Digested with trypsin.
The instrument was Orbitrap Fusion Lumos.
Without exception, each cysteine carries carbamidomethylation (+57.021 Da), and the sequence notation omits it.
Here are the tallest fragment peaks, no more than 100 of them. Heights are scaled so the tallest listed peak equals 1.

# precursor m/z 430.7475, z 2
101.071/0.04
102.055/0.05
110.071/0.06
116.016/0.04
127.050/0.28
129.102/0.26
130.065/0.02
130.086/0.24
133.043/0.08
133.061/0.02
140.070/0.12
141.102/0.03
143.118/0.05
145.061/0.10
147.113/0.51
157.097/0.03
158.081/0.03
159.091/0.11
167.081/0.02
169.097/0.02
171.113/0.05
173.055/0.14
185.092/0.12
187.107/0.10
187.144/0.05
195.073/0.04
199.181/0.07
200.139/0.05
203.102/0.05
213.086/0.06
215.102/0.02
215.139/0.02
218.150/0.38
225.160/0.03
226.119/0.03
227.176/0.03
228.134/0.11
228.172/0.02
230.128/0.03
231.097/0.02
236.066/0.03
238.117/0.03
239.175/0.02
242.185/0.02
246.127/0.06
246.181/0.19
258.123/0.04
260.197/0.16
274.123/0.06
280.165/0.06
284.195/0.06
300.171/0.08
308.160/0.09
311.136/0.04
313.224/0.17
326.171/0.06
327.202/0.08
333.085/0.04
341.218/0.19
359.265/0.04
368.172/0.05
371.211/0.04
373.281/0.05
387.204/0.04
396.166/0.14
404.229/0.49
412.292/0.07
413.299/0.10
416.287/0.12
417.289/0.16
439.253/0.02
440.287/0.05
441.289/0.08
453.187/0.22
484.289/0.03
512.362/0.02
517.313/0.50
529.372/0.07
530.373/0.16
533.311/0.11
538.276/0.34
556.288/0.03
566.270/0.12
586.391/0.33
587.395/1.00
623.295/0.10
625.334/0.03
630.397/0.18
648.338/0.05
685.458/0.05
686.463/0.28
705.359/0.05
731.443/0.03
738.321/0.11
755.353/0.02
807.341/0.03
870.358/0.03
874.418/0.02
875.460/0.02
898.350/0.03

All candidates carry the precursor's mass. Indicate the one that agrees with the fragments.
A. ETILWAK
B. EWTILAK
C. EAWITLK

A, which is ETILWAK. Count of matched b and y ions: 7 for A, 3 for B and 3 for C.

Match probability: 0.99
Assignments: 102.055 is a1; 129.102 is y1-H2O; 130.086 is y1-NH3; 147.113 is y1; 159.091 is imm W; 200.139 is y2-H2O; 203.102 is a2; 213.086 is b2-H2O; 218.150 is y2; 231.097 is b2; 326.171 is b3-H2O; 387.204 is y3-NH3; 404.229 is y3; 439.253 is b4-H2O; 484.289 is int(ILWA); 517.313 is y4; 625.334 is b5-H2O; 630.397 is y5; 731.443 is y6